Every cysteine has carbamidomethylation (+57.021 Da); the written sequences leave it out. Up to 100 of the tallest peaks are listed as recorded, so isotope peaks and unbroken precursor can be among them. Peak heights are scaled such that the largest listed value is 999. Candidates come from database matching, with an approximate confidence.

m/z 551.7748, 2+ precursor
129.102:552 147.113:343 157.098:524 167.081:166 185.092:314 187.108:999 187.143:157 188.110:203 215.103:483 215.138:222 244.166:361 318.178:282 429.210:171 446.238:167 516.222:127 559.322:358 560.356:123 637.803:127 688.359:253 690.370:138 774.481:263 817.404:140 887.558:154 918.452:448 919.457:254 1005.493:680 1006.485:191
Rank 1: PSTEELQGNK
ID confidence: 0.99
Competing matches: none
Modifications: none
Chemical formula: C45H75N13O19
Monoisotopic mass: 1101.5302 Da
Precursor error: +4.4 ppm
Matched intensity: 57%
Cleavages seen: 8 of 9
Residues the ladder does not order: G8-N9
Peak assignments:
1005.493 → y9
129.102 → y1-H2O
157.098 → a2
918.452 → y8
559.322 → y5
147.113 → y1
185.092 → b2
318.178 → y3
919.457 → y8 M+1
688.359 → y6
429.210 → y4-NH3
446.238 → y4
167.081 → b2-H2O
817.404 → y7

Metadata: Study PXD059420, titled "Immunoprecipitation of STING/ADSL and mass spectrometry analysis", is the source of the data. Sampled organism(s): Homo sapiens. Recorded for this sample: strain: BT-549; material: cells; genotype: Flag-STING expression; treatment: anti-Flag immunoprecipitation. The protease used was trypsin. Instrument: LTQ Orbitrap Elite (fragmentation by HCD).